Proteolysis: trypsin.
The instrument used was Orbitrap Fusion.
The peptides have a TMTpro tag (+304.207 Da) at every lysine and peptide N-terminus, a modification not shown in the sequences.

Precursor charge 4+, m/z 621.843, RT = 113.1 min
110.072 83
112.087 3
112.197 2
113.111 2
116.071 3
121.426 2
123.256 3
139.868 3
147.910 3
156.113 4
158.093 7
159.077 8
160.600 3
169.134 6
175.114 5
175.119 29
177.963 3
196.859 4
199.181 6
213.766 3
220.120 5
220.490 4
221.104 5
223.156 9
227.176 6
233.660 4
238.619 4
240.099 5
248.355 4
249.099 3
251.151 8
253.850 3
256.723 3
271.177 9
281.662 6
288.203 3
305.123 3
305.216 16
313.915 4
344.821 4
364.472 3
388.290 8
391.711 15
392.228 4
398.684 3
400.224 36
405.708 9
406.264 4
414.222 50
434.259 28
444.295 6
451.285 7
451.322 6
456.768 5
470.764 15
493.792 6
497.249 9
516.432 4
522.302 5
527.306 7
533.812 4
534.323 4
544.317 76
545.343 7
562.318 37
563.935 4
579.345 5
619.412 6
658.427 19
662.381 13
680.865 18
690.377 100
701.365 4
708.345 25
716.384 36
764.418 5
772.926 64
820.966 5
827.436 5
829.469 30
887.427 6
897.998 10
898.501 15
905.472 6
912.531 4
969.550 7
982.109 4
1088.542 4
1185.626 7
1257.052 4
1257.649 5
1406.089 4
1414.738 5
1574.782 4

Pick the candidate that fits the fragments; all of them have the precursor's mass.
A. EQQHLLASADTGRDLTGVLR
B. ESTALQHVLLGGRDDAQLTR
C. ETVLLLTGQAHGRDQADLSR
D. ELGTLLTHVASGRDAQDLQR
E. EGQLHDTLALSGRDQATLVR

Answer: A
b and y ions matched to peaks: 19 for A, 3 for B, 3 for C, 3 for D and 2 for E.

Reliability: 99%
Peak annotations: 175.12 y1 +R, 288.20 y2 +L, 444.30 y4 +GV, 545.34 y5 +T, 658.43 y6 +L, 493.79 y9 2+ +GRD, 544.32 y10 2+ +T, 680.87 y13 2+ +SAD, 716.38 y14 2+ +A, 772.93 y15 2+ +L, 829.47 y16 2+ +L, 898.00 y17 2+ +H, 434.26 b1 +E, 562.32 b2 +Q, 690.38 b3 +Q, 827.44 b4 +H, 414.22 b4 2+, 470.76 b5 2+ +L, 527.31 b6 2+ +L, 158.09 y1-NH3, 271.18 y2-NH3, 912.53 y8-NH3, 456.77 y8-NH3 2+, 969.55 y9-NH3, 1185.63 y11-NH3, 1414.74 y14-NH3, 764.42 y15-NH3 2+, 405.71 b4-NH3 2+, 406.26 a1, 534.32 a2, 662.38 a3, 159.08 int(AS), 199.18 int(LL-CO), 223.16 int(HL-CO), 227.18 int(LL), 251.15 int(HL), 110.07 immonium H, 112.09 immonium R-NH3, 305.22 intact tag, 898.50 y17 2+ 13C